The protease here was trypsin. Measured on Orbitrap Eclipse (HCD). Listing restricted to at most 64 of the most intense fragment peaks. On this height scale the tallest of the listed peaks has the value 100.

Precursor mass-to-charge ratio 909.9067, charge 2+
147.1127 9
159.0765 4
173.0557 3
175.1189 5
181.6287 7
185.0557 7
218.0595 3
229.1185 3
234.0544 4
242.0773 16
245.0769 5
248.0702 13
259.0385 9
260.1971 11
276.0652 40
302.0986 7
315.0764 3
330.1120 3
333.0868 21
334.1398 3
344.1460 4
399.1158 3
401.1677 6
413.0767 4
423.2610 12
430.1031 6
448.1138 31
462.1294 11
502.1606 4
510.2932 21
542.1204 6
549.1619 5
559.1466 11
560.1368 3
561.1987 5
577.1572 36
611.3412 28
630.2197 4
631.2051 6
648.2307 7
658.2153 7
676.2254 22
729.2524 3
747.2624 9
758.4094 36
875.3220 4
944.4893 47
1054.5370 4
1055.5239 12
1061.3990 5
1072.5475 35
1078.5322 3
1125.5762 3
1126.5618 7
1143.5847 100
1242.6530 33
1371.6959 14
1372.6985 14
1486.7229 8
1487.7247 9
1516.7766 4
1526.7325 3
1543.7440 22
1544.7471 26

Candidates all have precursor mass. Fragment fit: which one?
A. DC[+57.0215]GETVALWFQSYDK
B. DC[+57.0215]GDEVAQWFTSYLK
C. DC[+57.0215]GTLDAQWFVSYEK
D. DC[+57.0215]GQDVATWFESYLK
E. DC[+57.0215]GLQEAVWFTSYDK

DC[+57.0215]GDEVAQWFTSYLK, option B.

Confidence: very strong, 99%
Peak labels: y1 +K = 147.1127, y2 +L = 260.1971, y3 +Y = 423.2610, y4 +S = 510.2932, y5 +T = 611.3412, y6 +F = 758.4094, y7 +W = 944.4893, y8 +Q = 1072.5475, y9 +A = 1143.5847, y10 +V = 1242.6530, y11 +E = 1371.6959, y12 +D = 1486.7229, y13 +G = 1543.7440, b2 +DC[+57.0215] = 276.0652, b3 +G = 333.0868, b4 +D = 448.1138, b5 +E = 577.1572, b6 +V = 676.2254, b7 +A = 747.2624, b8 +Q = 875.3220, b9 +W = 1061.3990, y8-H2O = 1054.5370, y8-NH3 = 1055.5239, y9-H2O = 1125.5762, y9-NH3 = 1126.5618, b3-H2O = 315.0764, b4-H2O = 430.1031, b5-H2O = 559.1466, b6-H2O = 658.2153, b7-H2O = 729.2524, a2 = 248.0702, a5 = 549.1619, a6 = 648.2307, internal-GD = 173.0557, internal-C[+57.0215]G = 218.0595, internal-EV = 229.1185, internal-DE = 245.0769, internal-GDE = 302.0986, internal-DEV = 344.1460, internal-GDEV = 401.1677, internal-C[+57.0215]GDE = 462.1294, y11+i = 1372.6985, y12+i = 1487.7247, y13+i = 1544.7471